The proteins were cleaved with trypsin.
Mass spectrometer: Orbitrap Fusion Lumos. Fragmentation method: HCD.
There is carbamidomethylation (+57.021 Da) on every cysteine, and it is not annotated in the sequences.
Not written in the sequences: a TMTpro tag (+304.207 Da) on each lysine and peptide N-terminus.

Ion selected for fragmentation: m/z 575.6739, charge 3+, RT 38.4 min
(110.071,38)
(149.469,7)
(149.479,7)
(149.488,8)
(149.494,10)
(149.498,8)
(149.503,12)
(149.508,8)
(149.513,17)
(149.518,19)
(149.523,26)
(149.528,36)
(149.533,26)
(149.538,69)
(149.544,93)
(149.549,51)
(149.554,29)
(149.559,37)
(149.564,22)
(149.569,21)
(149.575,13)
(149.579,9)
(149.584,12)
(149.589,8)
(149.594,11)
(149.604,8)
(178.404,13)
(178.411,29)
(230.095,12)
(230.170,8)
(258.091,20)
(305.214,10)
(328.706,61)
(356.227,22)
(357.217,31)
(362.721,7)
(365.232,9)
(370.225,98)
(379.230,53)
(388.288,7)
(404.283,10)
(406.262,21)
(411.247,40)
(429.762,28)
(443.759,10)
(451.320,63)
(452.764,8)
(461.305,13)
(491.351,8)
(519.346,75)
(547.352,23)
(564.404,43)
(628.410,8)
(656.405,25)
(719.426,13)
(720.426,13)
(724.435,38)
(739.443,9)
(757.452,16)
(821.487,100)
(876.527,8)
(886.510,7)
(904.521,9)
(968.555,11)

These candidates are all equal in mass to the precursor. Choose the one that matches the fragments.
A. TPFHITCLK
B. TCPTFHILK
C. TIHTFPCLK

Choose C, TIHTFPCLK.

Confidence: 99%
Peak assignments:
- 821.487: y4
- 370.225: b4-H2O++
- 519.346: b2
- 451.320: y1
- 328.706: b3++
- 379.230: b4++
- 564.404: y2
- 411.247: y4++
- 724.435: y3
- 110.071: imm. H
- 656.405: b3
- 406.262: b1
- 258.091: int PC
- 757.452: b4
- 230.095: int PC-CO
- 968.555: y5
- 443.759: b5-H2O++
- 305.214: tag ion
- 739.443: b4-H2O
- 904.521: b5
- 491.351: a2
- 452.764: b5++
- 876.527: a5
- 628.410: a3
- 886.510: b5-H2O
- 362.721: y3++